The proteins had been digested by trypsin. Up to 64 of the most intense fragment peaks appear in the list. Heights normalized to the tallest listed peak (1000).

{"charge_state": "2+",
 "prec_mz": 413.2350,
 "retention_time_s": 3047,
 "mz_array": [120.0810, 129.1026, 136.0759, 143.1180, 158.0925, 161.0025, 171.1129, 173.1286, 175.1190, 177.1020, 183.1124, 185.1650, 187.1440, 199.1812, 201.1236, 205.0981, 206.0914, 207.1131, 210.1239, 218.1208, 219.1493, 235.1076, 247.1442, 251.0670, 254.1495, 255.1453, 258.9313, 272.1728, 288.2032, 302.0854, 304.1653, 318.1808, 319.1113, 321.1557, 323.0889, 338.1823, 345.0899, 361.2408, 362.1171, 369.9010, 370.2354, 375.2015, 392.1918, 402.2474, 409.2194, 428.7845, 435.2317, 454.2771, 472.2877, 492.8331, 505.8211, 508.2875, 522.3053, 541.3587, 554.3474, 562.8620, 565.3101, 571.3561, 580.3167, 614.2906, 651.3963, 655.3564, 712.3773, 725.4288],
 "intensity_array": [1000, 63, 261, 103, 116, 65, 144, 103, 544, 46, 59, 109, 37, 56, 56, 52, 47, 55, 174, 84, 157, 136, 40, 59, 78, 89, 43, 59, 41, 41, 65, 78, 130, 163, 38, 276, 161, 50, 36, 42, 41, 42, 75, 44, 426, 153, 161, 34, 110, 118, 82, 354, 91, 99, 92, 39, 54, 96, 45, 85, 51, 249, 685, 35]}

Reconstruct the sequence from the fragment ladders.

Precursor neutral mass is 824.455 Da (m/z 413.2350, charge state 2+).

y ladder, read from the C-terminal end, beginning with water plus a proton (19.018):
y1 175.1190: +156.1012 = R
y2 338.1823: +163.0633 = Y
y3 409.2194: +71.0371 = A
y4 508.2875: +99.0681 = V
y5 655.3564: +147.0689 = F
y6 712.3773: +57.0209 = G
The gap from the last y ion to the whole peptide (MH+) is 113.09, which corresponds to L/I

b fragments, read from the N-terminus, starting with one proton (1.007):
b2 171.1129: +170.1056 = a gap that fits A + V, or G + L/I (order open)
b3 318.1808: +147.0679 = F

Spectrum assigned to LGFVAYR (calc. 824.454 Da). The steps do not tell L from I, so the letters chosen there are not shown by the ladders.

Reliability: secure
Explained peaks:
m/z 120.0810: F immonium
m/z 712.3773: y6
m/z 175.1190: y1
m/z 409.2194: y3
m/z 508.2875: y4
m/z 338.1823: y2
m/z 136.0759: Y immonium
m/z 655.3564: y5
m/z 321.1557: y2-17
m/z 219.1493: int FV-28
m/z 171.1129: b2
m/z 235.1076: int AY
m/z 158.0925: y1-17
m/z 143.1180: a2
m/z 318.1808: b3
m/z 392.1918: y3-17
m/z 304.1653: int GFV
m/z 207.1131: int AY-28
m/z 205.0981: int GF
m/z 177.1020: int GF-28
m/z 375.2015: int GFVA
m/z 247.1442: int FV